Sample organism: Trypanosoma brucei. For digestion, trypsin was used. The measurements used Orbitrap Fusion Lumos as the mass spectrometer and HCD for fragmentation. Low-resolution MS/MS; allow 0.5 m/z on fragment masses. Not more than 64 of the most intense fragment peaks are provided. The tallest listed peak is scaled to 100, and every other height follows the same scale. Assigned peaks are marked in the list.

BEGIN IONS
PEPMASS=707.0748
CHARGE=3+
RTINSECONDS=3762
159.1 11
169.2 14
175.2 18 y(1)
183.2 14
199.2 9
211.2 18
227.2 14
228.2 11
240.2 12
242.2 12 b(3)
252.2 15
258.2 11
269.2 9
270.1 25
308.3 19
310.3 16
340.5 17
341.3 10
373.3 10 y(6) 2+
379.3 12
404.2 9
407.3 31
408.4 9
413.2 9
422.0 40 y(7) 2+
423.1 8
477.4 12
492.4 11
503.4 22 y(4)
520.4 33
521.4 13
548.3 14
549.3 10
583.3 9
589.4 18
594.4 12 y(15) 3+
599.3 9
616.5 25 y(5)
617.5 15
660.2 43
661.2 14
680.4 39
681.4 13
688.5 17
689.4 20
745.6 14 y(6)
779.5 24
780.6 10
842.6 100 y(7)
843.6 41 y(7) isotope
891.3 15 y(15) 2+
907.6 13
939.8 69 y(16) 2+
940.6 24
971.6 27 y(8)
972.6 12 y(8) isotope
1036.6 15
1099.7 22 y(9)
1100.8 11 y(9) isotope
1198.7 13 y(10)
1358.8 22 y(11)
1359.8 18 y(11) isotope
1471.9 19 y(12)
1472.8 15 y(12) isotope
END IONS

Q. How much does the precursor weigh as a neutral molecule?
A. 2118.203 Da, from (m/z − 1.00728) × 3.

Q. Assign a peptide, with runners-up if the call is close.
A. GAIPPLVLC[+57.0215]VQEPELSLKR
Confidence: 0.99
Other candidates: -

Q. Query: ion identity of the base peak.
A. The ion y(7) accounts for m/z 842.6: the last 7 residues (PELSLKR), charge 1+.

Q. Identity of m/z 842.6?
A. The ion at m/z 842.6 is y(7), corresponding to the last 7 residues (PELSLKR), charge 1+.